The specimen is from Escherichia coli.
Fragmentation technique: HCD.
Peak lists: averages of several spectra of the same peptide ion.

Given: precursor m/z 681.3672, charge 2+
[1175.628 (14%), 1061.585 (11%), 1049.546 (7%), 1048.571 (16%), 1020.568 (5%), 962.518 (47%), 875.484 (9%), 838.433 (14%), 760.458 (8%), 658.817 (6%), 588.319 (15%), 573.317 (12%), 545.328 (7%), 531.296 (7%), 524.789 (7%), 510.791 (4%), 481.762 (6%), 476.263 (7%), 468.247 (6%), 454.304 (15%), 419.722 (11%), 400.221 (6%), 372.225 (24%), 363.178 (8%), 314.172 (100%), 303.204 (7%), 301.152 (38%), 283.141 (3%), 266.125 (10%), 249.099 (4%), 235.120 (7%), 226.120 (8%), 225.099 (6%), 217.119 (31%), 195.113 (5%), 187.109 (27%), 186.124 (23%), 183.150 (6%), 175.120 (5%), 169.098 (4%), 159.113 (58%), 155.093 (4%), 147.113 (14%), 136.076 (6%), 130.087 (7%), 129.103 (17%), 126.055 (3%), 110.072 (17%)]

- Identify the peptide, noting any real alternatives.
  * SVNVSDSKLEGVK | 0.99

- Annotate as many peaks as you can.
  129.103: y1-H2O | 130.087: y1-NH3 | 147.113: y1 | 159.113: a2 | 169.098: b2-H2O | 187.109: b2 | 283.141: b3-H2O | 301.152: b3 | 303.204: y3 | 372.225: a4 | 400.221: b4 | 481.762: y9²⁺ | 531.296: y10²⁺ | 545.328: y5 | 588.319: y11²⁺ | 760.458: y7 | 875.484: y8 | 962.518: y9 | 1061.585: y10 | 1175.628: y11